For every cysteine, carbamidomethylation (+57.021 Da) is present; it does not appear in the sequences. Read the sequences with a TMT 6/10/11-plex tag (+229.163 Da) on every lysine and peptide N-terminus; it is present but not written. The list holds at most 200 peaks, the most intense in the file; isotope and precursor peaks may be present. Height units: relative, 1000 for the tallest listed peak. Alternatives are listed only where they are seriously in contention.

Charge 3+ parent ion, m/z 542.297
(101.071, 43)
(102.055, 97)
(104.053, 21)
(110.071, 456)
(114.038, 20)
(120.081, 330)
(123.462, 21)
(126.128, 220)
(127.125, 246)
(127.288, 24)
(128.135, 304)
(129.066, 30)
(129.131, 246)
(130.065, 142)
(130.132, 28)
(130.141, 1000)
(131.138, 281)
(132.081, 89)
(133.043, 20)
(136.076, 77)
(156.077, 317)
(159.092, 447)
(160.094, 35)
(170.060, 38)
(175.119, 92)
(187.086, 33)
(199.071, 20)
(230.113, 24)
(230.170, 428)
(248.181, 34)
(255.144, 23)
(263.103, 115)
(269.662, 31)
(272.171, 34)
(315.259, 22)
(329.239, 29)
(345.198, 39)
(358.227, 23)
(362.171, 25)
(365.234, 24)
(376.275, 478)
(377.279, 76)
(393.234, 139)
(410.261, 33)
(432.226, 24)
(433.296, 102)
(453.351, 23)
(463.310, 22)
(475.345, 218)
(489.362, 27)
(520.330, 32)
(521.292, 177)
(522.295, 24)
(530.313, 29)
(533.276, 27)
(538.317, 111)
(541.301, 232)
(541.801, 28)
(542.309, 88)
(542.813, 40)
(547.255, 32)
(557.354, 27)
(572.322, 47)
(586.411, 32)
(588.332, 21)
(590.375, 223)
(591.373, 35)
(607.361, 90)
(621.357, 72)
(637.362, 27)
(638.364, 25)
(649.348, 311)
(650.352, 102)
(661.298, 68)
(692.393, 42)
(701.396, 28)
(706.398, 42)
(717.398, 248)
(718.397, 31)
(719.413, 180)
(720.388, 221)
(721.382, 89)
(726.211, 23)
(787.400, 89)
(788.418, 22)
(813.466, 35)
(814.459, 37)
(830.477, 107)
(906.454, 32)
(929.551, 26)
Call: YQQAWEDVK, 99%
Mods: only the fixed ones | Molecular formula: C69[13C]8H115N15[15N]2O21 | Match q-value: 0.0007 | Source protein: Nebulin (NEB, P20929) | Species: Homo sapiens | Precursor neutral mass: 1623.869 Da
What each peak is: 376.275 y1, 475.345 y2, 590.375 y3, 719.413 y4, 393.234 b1, 521.292 b2, 649.348 b3, 720.388 b4, 701.396 y4-H2O, 365.234 a1, 621.357 a3, 692.393 a4, 101.071 immonium Q, 102.055 immonium E, 136.076 immonium Y, 159.092 immonium W, 230.170 intact tag, 126.128 tag reporter, 127.125 tag reporter, 128.135 tag reporter, 129.131 tag reporter, 130.132 tag reporter, 130.141 tag reporter, 131.138 tag reporter, 160.094 immonium W 13C, 377.279 y1 13C, 522.295 b2 13C, 650.352 b3 13C

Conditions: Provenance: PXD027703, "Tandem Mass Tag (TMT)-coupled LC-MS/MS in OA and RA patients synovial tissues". The sample was prepared from Homo sapiens. Enzyme used for proteolysis: trypsin. The instrument in this experiment was Q Exactive; ions were fragmented by HCD.